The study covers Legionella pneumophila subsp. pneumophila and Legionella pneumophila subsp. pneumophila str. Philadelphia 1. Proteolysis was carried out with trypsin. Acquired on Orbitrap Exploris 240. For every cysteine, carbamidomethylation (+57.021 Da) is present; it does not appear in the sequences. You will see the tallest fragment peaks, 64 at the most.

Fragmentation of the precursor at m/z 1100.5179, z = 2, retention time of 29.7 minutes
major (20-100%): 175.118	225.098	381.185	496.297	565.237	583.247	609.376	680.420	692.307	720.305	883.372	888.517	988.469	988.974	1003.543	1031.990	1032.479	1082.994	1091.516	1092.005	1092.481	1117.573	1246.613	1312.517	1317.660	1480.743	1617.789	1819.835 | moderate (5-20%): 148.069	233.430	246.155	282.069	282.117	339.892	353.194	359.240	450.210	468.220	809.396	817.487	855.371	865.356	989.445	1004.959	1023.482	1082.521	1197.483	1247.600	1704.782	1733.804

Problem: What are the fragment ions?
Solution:
175.118 y1 +R
246.155 y2 +A
359.240 y3 +L
496.297 y4 +H
609.376 y5 +L
680.420 y6 +A
817.487 y7 +H
888.517 y8 +A
1003.543 y9 +D
1117.573 y10 +N
1246.613 y11 +E
1317.660 y12 +A
1480.743 y13 +Y
1617.789 y14 +H
809.396 y14(2+)
1819.835 y16 +SD
988.469 y18(2+) +GV
1031.990 y19(2+) +S
225.098 b2 +HS
282.117 b3 +G
381.185 b4 +V
468.220 b5 +S
583.247 b6 +D
720.305 b7 +H
883.372 b8 +Y
1197.483 b11 +AEN
1312.517 b12 +D
1023.482 y19-NH3(2+)
450.210 b5-H2O
565.237 b6-H2O
865.356 b8-H2O
1004.959 b19-NH3(2+)
353.194 a4
692.307 a7
855.371 a8
1091.516 precursor-H2O(2+)
1092.005 precursor-NH3(2+)
988.974 y18(2+) M+1

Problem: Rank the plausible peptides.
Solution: HSGVSDHYAENDAHALHLAR
Confidence: near certain

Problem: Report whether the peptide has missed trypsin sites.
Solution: None.

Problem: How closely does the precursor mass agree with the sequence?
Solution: The expected m/z is 1100.5176, making the error +0.3 ppm.